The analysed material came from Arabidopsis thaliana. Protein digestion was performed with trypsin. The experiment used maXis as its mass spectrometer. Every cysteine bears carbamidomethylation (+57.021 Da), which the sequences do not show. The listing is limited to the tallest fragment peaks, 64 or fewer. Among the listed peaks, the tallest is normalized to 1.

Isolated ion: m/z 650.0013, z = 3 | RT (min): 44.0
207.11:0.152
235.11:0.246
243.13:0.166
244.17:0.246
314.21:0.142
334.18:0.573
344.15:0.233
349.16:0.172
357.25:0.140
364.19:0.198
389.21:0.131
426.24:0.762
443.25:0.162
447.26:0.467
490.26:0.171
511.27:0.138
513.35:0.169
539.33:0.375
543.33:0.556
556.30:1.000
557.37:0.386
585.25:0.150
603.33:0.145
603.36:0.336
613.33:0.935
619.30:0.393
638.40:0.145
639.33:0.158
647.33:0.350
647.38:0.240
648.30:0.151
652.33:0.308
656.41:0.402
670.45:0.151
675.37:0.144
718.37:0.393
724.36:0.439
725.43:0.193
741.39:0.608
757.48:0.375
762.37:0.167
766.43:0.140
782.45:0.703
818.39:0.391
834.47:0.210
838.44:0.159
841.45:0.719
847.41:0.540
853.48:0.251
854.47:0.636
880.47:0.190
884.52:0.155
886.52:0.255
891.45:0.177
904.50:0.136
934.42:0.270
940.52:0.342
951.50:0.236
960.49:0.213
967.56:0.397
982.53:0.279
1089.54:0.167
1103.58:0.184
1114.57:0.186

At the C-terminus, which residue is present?
That is lysine (K).

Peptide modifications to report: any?
The answer is no.

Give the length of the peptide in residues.
Residue count: 17.

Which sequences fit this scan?
KVFEEEGDQESLSILPK
Conf.: 0.99
Other contenders: none

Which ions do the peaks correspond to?
ion	m/z
y2	244.17
y3	357.25
y10-18(2+)	556.30
y5	557.37
y6	670.45
y7	757.48
b6	762.37
y8	886.52
b8	934.42
Likely interfering peptide: SFVLIQGPPGTGK/2 at m/z 650.87, with b2 235.11, b3 334.18, b4 447.26, y7 613.33, y8 741.39, y9 854.47, y10 967.56